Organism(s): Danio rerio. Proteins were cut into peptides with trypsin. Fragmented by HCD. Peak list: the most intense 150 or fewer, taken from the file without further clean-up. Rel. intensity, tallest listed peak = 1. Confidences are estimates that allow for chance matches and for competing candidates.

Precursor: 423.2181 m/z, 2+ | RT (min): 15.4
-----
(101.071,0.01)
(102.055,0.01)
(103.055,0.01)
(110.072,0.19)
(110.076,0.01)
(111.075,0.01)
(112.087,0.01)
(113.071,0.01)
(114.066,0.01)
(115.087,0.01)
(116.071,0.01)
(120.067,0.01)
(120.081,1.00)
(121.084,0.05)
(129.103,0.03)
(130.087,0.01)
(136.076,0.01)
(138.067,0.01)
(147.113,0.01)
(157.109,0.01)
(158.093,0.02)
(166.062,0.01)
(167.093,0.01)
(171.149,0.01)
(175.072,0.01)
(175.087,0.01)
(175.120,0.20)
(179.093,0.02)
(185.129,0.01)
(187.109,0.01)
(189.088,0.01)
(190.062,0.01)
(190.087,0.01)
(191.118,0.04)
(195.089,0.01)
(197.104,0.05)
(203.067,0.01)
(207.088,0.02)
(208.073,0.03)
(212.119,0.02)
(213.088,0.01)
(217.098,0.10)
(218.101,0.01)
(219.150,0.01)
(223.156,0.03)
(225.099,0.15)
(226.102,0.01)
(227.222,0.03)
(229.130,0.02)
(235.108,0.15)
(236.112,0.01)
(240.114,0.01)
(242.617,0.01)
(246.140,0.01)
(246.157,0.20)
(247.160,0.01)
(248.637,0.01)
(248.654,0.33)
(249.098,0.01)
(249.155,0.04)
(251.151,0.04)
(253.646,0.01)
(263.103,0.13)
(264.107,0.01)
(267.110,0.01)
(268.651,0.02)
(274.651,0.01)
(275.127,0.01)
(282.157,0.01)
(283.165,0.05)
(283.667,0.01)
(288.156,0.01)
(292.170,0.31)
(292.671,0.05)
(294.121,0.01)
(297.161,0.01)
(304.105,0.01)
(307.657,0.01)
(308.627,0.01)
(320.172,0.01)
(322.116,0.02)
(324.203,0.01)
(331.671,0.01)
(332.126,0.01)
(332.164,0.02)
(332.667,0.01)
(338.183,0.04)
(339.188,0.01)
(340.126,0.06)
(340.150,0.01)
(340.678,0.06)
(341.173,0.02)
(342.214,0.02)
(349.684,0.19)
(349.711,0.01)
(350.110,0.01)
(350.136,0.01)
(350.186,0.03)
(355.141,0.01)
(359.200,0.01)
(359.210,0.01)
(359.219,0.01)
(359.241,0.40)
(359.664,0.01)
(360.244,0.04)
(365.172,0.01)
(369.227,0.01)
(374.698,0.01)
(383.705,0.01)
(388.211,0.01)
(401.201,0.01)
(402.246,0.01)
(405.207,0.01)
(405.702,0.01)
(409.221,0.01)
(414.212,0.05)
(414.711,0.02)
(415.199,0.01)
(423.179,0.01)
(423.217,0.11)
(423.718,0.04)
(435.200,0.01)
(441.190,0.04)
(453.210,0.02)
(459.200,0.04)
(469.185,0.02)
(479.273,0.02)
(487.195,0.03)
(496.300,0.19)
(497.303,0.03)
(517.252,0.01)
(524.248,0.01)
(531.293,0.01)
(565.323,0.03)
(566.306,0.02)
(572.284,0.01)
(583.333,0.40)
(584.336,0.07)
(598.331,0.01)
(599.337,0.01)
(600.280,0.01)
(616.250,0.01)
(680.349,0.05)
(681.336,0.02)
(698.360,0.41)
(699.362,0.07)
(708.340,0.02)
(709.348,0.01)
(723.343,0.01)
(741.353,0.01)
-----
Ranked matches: {"FDSHIAR": "99%"}
Modified residues: none; Molecular formula: C37H56N12O11; Calculated mass: 844.4192 Da; Error: +2.9 ppm; Matched intensity: 86%; Bonds covered: 6 of 6; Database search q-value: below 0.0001; Source protein: Wilms tumor protein homolog (42sp43, A0A8M1NDU3); Residues: 150-156; Organism: Danio rerio; Neutral mass: 844.422 Da; Order not shown by the fragments: none
Peak labels:
* 110.072 = imm H
* 111.075 = imm H+i
* 112.087 = imm R-NH3
* 120.081 = imm F
* 121.084 = imm F+i
* 157.109 = y1-H2O
* 158.093 = y1-NH3
* 175.072 = int. DS-CO
* 175.120 = y1
* 185.129 = int. IA
* 197.104 = int. SH-CO
* 203.067 = int. DS
* 207.088 = int. SH-H2O
* 223.156 = int. HI-CO
* 225.099 = int. SH
* 226.102 = int. SH+i
* 229.130 = y2-NH3
* 235.108 = a2
* 236.112 = a2+i
* 246.157 = y2
* 247.160 = y2+i
* 248.654 = y4(2+)
* 249.155 = y4(2+)+i
* 251.151 = int. HI
* 263.103 = b2
* 264.107 = b2+i
* 283.165 = y5-H2O(2+)
* 283.667 = y5-H2O(2+)+i
* 292.170 = y5(2+)
* 292.671 = y5(2+)+i
* 320.172 = int. SHI-H2O
* 322.116 = int. DSH-H2O
* 332.126 = b3-H2O
* 338.183 = int. SHI
* 339.188 = int. SHI+i
* 340.126 = int. DSH
* 340.678 = y6-H2O(2+)
* 341.173 = y6-NH3(2+)
* 342.214 = y3-NH3
* 349.684 = y6(2+)
* 350.136 = b3
* 359.241 = y3
* 360.244 = y3+i
* 409.221 = int. SHIA
* 414.212 = precursor-H2O(2+)
* 414.711 = precursor-H2O(2+)+i
* 423.217 = precursor(2+)
* 423.718 = precursor(2+)+i
* 453.210 = int. DSHI
* 459.200 = a4
* 469.185 = b4-H2O
* 479.273 = y4-NH3
* 487.195 = b4
* 496.300 = y4
* 497.303 = y4+i
* 565.323 = y5-H2O
* 566.306 = y5-NH3
* 572.284 = a5
* 583.333 = y5
* 584.336 = y5+i
* 600.280 = b5
* 680.349 = y6-H2O
* 681.336 = y6-NH3
* 698.360 = y6
* 699.362 = y6+i